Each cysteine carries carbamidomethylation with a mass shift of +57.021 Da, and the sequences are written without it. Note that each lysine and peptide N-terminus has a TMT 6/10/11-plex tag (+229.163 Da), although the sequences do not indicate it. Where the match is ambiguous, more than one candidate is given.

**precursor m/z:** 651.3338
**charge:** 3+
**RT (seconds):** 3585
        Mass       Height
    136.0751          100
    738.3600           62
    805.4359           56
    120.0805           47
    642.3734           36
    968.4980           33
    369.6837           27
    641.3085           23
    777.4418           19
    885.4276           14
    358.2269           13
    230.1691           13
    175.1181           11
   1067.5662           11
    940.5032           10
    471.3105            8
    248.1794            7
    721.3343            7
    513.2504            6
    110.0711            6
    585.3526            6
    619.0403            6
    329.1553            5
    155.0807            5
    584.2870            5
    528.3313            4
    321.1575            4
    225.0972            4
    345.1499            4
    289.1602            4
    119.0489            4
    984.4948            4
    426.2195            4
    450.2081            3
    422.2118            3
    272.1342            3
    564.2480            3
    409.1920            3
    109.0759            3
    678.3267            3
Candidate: QLGGGYYVFPGASHNR (very high, 99%)
Mods: only the fixed ones
Formula: C86[13C]4H131N24[15N]O24
Error: -5.5 ppm
Backbone bonds with an ion: 15 of 15
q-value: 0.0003
Measured neutral mass: 1950.980 Da
Marked peaks:
- imm H, 110.0711
- imm F, 120.0805
- imm Y, 136.0751
- internal PG, 155.0807
- y1, 175.1181
- internal SH, 225.0972
- intact tag, 230.1691
- y2-NH3, 272.1342
- y2, 289.1602
- y6²⁺, 321.1575
- b1, 358.2269
- y7²⁺, 369.6837
- y3-NH3, 409.1920
- y3, 426.2195
- internal PGASH, 450.2081
- b2, 471.3105
- y4, 513.2504
- b3, 528.3313
- internal PGASHN, 564.2480
- y5, 584.2870
- b4, 585.3526
- y6, 641.3085
- b5, 642.3734
- y7-NH3, 721.3343
- y7, 738.3600
- a6, 777.4418
- b6, 805.4359
- y8, 885.4276
- a7, 940.5032
- b7, 968.4980
- y9, 984.4948
- b8, 1067.5662

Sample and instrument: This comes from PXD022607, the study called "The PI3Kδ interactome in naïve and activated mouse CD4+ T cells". The sample was sourced from Mus musculus. The sample: material: CD4+ T cell blasts; extract: streptavidin affinity purification; mixed: p110δ-AviTag vs control pull-down, unstimulated vs TCR-stimulated. For digestion, trypsin was used. For these measurements the instrument was Q Exactive Plus and fragmentation was done by HCD.